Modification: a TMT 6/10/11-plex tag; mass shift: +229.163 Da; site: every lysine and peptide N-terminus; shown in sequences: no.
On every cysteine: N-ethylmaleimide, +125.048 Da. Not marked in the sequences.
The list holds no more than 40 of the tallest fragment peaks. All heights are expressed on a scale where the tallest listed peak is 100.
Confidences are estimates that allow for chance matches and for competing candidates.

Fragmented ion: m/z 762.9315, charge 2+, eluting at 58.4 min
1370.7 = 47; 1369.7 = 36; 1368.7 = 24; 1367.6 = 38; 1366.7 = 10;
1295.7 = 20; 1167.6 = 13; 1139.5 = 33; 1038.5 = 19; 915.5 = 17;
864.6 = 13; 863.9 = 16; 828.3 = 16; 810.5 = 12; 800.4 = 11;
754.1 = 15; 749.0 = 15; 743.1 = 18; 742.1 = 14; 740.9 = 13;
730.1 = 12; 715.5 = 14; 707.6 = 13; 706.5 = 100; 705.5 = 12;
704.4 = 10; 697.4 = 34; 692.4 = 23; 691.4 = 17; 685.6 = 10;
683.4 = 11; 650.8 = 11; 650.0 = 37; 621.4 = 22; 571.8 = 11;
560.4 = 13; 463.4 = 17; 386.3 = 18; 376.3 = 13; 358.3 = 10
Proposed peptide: GVTCLSFSK [99%]
Modifications: only the fixed ones; Precursor error: +4.0 ppm; Backbone bonds with an ion: 7 of 8; Source protein: WD40 repeat-containing protein SMU1 (Smu1, Q3UKJ7); Protein positions: 309-317; Measured neutral mass: 1523.848 Da
Assigned peaks:
1370.7 = 47 <?>; 1369.7 = 36 <?>; 1368.7 = 24 <?>; 1367.6 = 38 <?>; 1366.7 = 10 <?>;
1295.7 = 20 <?>; 1167.6 = 13 <?>; 1139.5 = 33 <y_7>; 1038.5 = 19 <y_6>; 915.5 = 17 <b_6>;
864.6 = 13 <?>; 863.9 = 16 <?>; 828.3 = 16 <b_5>; 810.5 = 12 <y_5 or b_5-H2O>; 800.4 = 11 <?>;
754.1 = 15 <precursor-H2O++>; 749.0 = 15 <?>; 743.1 = 18 <?>; 742.1 = 14 <?>; 740.9 = 13 <?>;
730.1 = 12 <?>; 715.5 = 14 <b_4>; 707.6 = 13 <?>; 706.5 = 100 <?>; 705.5 = 12 <?>;
704.4 = 10 <?>; 697.4 = 34 <y_4>; 692.4 = 23 <?>; 691.4 = 17 <?>; 685.6 = 10 <?>;
683.4 = 11 <?>; 650.8 = 11 <?>; 650.0 = 37 <?>; 621.4 = 22 <?>; 571.8 = 11 <?>;
560.4 = 13 <?>; 463.4 = 17 <y_2>; 386.3 = 18 <b_2>; 376.3 = 13 <y_1>; 358.3 = 10 <a_2 or y_1-H2O>

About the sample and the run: Species of origin: Mus musculus. Digestion of the proteins employed trypsin. Peptides were fragmented with CID and the spectra were recorded on LTQ Orbitrap Velos. Fragment m/z values are accurate only to about 0.5.